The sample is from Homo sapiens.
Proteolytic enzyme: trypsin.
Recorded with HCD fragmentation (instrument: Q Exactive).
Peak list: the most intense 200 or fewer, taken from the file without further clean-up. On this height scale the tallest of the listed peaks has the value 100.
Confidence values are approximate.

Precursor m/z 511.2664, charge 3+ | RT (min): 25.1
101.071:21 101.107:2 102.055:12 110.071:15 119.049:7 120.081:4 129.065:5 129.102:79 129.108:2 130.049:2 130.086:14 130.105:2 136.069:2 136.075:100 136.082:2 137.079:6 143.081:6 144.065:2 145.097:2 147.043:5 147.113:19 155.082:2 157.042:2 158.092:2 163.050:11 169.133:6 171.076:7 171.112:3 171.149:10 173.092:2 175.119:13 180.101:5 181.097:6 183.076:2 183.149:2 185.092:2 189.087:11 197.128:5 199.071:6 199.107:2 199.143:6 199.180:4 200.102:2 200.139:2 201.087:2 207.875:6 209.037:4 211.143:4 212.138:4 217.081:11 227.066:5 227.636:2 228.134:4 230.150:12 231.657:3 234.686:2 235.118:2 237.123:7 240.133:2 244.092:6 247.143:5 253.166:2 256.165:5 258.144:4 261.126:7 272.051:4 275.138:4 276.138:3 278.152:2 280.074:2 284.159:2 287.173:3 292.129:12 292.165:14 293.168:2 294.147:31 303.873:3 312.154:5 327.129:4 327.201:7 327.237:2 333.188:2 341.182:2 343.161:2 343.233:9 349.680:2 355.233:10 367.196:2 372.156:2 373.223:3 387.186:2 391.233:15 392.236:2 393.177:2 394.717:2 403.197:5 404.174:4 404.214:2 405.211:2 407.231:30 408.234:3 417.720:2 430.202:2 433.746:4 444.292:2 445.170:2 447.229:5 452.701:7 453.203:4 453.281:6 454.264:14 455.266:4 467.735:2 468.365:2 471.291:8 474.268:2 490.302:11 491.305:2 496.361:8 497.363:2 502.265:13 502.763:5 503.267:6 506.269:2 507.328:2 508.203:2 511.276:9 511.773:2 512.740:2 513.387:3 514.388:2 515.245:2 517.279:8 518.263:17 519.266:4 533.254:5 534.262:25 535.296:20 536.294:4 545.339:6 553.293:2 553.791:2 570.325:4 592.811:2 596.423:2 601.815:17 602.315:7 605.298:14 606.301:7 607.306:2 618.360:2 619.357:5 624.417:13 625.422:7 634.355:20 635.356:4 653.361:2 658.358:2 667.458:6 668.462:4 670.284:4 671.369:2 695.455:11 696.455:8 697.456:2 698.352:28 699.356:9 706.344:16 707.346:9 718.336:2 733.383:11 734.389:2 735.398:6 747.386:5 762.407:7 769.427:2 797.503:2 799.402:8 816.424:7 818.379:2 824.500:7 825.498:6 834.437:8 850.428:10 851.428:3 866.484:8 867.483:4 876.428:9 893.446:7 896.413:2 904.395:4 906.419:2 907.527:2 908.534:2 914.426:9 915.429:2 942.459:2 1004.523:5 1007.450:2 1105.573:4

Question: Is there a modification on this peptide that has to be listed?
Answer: Yes. Mods: oxidation on M11.

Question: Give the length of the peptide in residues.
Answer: A total of 12 residues.

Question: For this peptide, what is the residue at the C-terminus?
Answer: That is lysine (K).

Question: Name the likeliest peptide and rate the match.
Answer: YKVVQDTYQIM(+15.99)K
Confidence: 99%

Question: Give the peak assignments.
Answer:
imm Y	136.075
y1-H2O+	129.102
y2+	294.147
y3+	407.231
y5+	698.352
imm Q	101.071
y5-CH4SO+	634.355
y1+	147.113
y4-NH3+	518.263
b3+	391.233
b2+	292.165
y1-NH3+	130.086
y2-CH4SO+	230.150
b6+	733.383
b4+	490.302
y7-CH4SO+	850.428
y7+	914.426
y5+ 13C	699.356
y3-CH4SO+	343.233
y6+	799.402
y4-CH4SO+	471.291
y4-H2O+	517.279
b7+	834.437
b7-H2O+	816.424
int(VVQ)	327.201
imm Y 13C	137.079
y6-CH4SO+	735.398
y5-CH4SO+ 13C	635.356
b2-NH3+	275.138
y4-NH3+ 13C	519.266
b3-H2O+	373.223
y3+ 13C	408.234
y2-H2O+	276.138
y7-CH4SO+ 13C	851.428
y5++	349.680
b6++	367.196
int(KVV)	327.237
y7+ 13C	915.429
y7-H2O+	896.413
b7++	417.720
b2+ 13C	293.168
b3+ 13C	392.236
int(YQI)	405.211
b5+	618.360
int(QDTY)	508.203
int(VQD)	343.161
int(TYQ)	393.177
b6+ 13C	734.389
imm K	101.107
b4+ 13C	491.305

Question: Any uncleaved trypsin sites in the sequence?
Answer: 1: after K2.

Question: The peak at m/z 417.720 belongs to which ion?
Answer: m/z 417.720 represents b7++, namely the first 7 residues (YKVVQDT), charge 2+.

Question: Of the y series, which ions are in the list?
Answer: y1, y2, y3, y5, y6 and y7.

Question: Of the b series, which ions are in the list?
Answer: b2, b3, b4, b5, b6 and b7.